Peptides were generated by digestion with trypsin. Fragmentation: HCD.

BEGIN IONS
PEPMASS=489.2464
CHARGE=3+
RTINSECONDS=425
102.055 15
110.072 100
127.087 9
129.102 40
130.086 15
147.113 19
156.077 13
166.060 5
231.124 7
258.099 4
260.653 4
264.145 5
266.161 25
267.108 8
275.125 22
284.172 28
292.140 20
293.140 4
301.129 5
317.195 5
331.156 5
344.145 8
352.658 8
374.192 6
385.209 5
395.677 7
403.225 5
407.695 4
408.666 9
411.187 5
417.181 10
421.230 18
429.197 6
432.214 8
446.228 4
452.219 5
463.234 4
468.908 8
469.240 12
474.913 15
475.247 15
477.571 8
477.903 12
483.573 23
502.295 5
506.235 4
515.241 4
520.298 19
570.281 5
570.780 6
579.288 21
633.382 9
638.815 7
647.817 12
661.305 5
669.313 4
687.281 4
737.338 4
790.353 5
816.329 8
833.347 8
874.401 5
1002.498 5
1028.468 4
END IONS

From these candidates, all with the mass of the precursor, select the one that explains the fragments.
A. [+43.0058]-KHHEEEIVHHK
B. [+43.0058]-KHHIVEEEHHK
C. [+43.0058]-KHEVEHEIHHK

A, [+43.0058]-KHHEEEIVHHK. Matched b and y ions by option: 13 for A, 6 for B and 5 for C.

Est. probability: 90%
Peak assignments: 110.07 [Imm-H], 129.10 [y1-18], 284.17 [y2], 266.16 [y2-18], 483.57 [precursor-17^3], 275.13 [HH internal], 579.29 [y9^2], 292.14 [b2-17], 520.30 [y4], 147.11 [y1], 421.23 [y3], 130.09 [y1-17], 102.06 [Imm-E], 647.82 [y10^2], 417.18 [b6^2], 408.67 [b6-17^2], 633.38 [y5], 816.33 [b6-17], 344.15 [b5-17^2], 833.35 [b6], 267.11 [HE internal], 432.21 [y10^3], 352.66 [b5^2], 638.82 [y10-18^2], 429.20 [b3-17], 374.19 [VHH internal], 570.78 [y9-17^2], 570.28 [y9-18^2], 1002.50 [y8-18], 317.20 [y5^2], 687.28 [b5-17], 446.23 [b3], 260.65 [y4^2]